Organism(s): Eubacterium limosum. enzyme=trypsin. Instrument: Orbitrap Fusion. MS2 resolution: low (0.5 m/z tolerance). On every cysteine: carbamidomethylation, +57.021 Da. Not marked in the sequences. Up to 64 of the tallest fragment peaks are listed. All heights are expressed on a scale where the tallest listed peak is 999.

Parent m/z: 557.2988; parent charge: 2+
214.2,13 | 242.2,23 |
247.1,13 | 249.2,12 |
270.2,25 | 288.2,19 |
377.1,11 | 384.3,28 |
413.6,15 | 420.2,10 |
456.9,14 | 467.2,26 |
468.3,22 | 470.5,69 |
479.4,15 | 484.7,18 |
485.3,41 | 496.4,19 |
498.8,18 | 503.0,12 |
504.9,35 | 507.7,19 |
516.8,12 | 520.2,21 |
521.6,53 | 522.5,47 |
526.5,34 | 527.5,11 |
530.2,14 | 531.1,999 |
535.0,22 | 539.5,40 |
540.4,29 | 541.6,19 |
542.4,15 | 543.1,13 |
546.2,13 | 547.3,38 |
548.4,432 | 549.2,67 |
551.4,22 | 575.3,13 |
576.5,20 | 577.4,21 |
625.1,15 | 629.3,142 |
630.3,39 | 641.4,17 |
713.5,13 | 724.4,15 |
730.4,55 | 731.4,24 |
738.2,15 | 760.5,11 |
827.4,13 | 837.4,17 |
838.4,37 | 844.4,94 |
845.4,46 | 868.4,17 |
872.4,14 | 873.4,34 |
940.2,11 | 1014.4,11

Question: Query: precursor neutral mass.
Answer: 1112.583 Da, calculated as (m/z − 1.00728) × 2.

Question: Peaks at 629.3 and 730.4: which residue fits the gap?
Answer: The distance between the peaks is 101.1, which fits the residue mass of threonine (T), 101.0.

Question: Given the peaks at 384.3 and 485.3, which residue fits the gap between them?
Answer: For a gap of 101.0, the match is threonine (T), with residue mass 101.0.

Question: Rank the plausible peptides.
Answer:
- VGINTPDELR 0.99

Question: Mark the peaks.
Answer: 629.3 y5; 730.4 y6; 844.4 y7; 384.3 b4; 485.3 b5; 467.2 b5-H2O; 242.2 a3; 548.4 precursor-H2O++; 630.3 y5 isotope; 731.4 y6 isotope; 845.4 y7 isotope

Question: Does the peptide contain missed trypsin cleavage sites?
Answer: None.

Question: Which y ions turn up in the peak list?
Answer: y5, y6 and y7.

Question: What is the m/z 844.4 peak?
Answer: The ion at m/z 844.4 is y7, corresponding to the last 7 residues (NTPDELR), charge 1+.